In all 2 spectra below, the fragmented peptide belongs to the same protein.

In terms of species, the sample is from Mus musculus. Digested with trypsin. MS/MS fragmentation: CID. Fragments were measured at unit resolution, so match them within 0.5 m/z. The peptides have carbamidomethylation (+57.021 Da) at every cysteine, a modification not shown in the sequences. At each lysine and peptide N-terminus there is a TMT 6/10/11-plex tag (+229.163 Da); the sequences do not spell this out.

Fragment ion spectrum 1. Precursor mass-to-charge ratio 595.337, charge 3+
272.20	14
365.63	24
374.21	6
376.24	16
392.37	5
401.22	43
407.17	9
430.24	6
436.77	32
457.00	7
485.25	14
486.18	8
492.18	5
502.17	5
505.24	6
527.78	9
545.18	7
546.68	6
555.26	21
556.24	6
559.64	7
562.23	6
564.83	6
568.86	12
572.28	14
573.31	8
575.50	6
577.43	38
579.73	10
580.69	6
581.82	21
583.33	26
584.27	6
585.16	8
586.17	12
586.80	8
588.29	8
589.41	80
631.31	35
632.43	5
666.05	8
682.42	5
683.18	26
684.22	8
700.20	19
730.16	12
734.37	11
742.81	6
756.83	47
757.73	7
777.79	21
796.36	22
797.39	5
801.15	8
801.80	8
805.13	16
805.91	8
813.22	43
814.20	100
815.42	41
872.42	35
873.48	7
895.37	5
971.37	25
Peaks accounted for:
y(2) 272.20
b(2) 374.21
b(6)^2 401.22
y(7)^2 407.17
b(7)^2 436.77
y(8)^2 457.00
y(4) 485.25
y(9)^2 492.18
b(3) 502.17
y(10)^2 527.78
y(5)-17 555.26
y(5)-17+i 556.24
y(5) 572.28
y(11)^2 577.43
p-18^3 589.41
b(4) 631.31
b(4)+i 632.43
y(6)-18 682.42
y(6) 700.20
b(5) 730.16
y(14)^2 734.37
b(13)^2 756.83
b(14)-18^2 or y(7)-17 796.36
y(7) 813.22
b(7) 872.42
b(7)+i 873.48
b(8) 971.37
Potential peptides: {"SGQEVAAVIQSGRPR": "secure"}

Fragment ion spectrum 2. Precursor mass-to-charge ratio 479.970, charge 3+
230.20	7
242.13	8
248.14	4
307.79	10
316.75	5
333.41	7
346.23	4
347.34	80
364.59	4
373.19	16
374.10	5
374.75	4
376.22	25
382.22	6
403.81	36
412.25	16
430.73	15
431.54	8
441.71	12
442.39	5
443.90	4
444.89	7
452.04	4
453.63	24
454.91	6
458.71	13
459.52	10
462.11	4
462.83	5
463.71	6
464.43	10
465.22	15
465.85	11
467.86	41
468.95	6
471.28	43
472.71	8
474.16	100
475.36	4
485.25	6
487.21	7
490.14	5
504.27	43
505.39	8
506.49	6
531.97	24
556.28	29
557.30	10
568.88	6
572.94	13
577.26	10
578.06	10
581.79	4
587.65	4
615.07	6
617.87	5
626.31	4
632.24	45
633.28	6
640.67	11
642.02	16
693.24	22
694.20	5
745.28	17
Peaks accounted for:
b(5)^2 347.34
y(4)^2 373.19
y(1) 376.22
b(6)^2 403.81
y(5)^2 441.71
b(7)-18^2 458.71
b(7)^2 467.86
p-18^3 474.16
b(3) 485.25
y(2)-17 487.21
y(2) 504.27
y(2)+i 505.39
b(8)^2 531.97
b(4) 556.28
b(4)+i 557.30
y(3) 632.24
y(3)+i 633.28
b(5) 693.24
b(5)+i 694.20
y(4) 745.28
Potential peptides: {"AAIAHLQQK": "secure"}

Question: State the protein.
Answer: Transmembrane and coiled-coil domains protein 1 (Tmcc1, Q69ZZ6).

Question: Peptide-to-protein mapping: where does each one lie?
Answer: SGQEVAAVIQSGRPR (141-155), AAIAHLQQK (228-236).

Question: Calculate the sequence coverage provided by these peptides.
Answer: That is 24 of 649 residues, so 4%.